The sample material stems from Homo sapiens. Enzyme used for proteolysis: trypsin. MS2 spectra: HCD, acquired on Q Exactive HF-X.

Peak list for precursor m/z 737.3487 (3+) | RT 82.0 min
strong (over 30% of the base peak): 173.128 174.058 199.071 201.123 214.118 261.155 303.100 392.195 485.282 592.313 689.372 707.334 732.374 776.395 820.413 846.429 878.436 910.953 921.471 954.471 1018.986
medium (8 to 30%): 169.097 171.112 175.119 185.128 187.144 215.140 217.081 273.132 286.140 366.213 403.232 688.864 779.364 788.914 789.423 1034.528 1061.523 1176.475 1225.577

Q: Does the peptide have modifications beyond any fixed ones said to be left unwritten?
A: Yes. Modification list: acetylation on the N-terminus.

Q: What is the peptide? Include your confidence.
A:
- [+42.0106]-MESEDLSGRELTIDSIMNK | 0.99

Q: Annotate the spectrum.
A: 173.13 = int. LS-CO; 174.06 = b1; 187.14 = int. LT-CO; 199.07 = int. ES-H2O; 201.12 = int. LS; 215.14 = int. LT; 217.08 = int. ES; 261.16 = y2; 303.10 = b2; 392.20 = y3; 592.31 = y5; 688.86 = y12²⁺; 689.37 = y12²⁺ isotope; 707.33 = y6; 732.37 = y13²⁺; 788.91 = y14²⁺; 789.42 = y14²⁺ isotope; 820.41 = y7; 846.43 = y15²⁺; 910.95 = y16²⁺; 921.47 = y8; 954.47 = y17²⁺; 1018.99 = y18²⁺; 1176.48 = b10

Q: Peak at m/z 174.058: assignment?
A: m/z 174.058 is b1: the first residue (M), charge 1+.

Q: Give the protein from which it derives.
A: Dual specificity protein kinase TTK (TTK, P33981), residues 1 to 19.

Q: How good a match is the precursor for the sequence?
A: Since the calculated m/z is 737.3487, the error works out to 0.0 ppm.

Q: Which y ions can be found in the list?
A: y2, y3, y5, y6, y7, y8, y12, y13, y14, y15, y16, y17 and y18.